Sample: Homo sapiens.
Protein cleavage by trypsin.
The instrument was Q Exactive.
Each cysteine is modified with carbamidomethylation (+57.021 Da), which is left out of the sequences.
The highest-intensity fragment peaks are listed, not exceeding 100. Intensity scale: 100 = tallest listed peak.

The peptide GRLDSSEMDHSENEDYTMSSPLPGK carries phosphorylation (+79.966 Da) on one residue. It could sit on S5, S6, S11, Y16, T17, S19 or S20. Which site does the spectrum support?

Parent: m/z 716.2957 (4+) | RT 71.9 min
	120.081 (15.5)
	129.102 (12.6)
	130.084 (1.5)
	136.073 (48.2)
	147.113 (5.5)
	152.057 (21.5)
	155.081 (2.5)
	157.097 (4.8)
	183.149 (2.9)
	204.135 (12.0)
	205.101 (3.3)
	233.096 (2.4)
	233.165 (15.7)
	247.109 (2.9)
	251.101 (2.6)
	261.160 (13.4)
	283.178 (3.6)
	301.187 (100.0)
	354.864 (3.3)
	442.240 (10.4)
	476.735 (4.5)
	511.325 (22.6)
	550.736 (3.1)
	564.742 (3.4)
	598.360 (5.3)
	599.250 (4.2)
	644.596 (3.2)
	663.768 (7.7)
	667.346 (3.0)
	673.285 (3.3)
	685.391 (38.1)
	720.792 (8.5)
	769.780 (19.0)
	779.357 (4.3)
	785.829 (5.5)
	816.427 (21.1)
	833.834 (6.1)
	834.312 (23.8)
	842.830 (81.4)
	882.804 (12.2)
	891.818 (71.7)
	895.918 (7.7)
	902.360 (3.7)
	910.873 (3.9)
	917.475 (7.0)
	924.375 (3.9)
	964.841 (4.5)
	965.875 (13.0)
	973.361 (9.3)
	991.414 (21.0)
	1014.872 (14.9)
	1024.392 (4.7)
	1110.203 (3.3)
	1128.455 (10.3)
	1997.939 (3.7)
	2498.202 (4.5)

The assignment to S11 agrees with b10++ at 564.742 and b9+ at 991.414, while the assignment to S6 does not. Putting the modification on S11 matches b13++ at 769.780, b14++ at 834.312 and b15++ at 891.818; putting it on Y16 does not. The observation of b10++ at 564.742 and b9+ at 991.414 is consistent with S11 and inconsistent with S5. The modification sits at S11, so the peptide is GRLDSSEMDHS(ph)ENEDYTMSSPLPGK.

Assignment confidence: confident, 98%
Assignments: 129.102 = y1-H2O+; 130.084 = y1-NH3+; 147.113 = y1+; 155.081 = int. PG; 204.135 = y2+; 205.101 = int. TM-CO; 233.096 = int. TM; 283.178 = y3-H2O+; 301.187 = y3+; 442.240 = b4+; 511.325 = y5+; 564.742 = b10++; 598.360 = y6+; 599.250 = b11-H3PO4++; 663.768 = b12-H3PO4++; 685.391 = y7+; 720.792 = b13-H3PO4++; 769.780 = b13++; 816.427 = y8+; 834.312 = b14++; 842.830 = b15-H3PO4++; 882.804 = b15-H2O++; 891.818 = b15++; 917.475 = y9+; 964.841 = b16-NH3++; 973.361 = b16++; 991.414 = b9+; 1014.872 = b17-H2O++